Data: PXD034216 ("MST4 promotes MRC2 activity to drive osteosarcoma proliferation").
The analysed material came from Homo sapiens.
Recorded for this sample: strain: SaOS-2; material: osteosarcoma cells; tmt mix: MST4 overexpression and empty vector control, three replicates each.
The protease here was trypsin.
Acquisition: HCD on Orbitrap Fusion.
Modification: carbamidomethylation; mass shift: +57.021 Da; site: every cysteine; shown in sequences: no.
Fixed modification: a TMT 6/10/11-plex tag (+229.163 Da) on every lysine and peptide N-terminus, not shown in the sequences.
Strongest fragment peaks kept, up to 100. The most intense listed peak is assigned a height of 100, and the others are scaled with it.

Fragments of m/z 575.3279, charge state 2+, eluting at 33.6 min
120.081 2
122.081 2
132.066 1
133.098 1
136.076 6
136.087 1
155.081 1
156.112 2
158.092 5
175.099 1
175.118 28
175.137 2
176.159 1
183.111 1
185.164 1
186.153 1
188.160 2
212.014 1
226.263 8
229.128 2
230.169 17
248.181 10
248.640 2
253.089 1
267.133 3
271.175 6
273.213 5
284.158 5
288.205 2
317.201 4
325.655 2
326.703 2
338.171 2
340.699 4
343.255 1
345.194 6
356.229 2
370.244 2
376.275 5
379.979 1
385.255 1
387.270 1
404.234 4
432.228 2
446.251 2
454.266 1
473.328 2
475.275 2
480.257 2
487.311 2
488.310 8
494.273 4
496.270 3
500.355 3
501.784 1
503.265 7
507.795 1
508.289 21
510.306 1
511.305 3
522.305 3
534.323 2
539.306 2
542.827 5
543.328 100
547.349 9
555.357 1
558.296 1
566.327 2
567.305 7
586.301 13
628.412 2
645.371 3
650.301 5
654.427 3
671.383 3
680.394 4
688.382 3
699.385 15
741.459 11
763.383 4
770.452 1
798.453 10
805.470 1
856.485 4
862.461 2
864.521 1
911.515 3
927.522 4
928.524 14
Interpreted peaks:
175.118 → y1 +R
288.205 → y2 +L
387.270 → y3 +V
500.355 → y4 +L
345.194 → b1 +D
432.228 → b2 +S
503.265 → b3 +A
650.301 → b4 +M(ox)
763.383 → b5 +L
158.092 → y1-NH3
271.175 → y2-NH3
370.244 → y3-NH3
654.427 → y6-CH4SO
741.459 → y7-CH4SO
586.301 → b4-CH4SO
699.385 → b5-CH4SO
798.453 → b6-CH4SO
317.201 → a1
404.234 → a2
475.275 → a3
543.328 → p-CH4SO^2+
566.327 → p-H2O^2+
230.169 → cleaved tag
Top candidate: DSAM(ox)LVLR - 0.99
Error: -1.2 ppm | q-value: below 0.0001 | Protein match: Nucleoporin NUP188 (NUP188, Q5SRE5) | Position in protein: 997-1004 | Observed mass: 1148.641 Da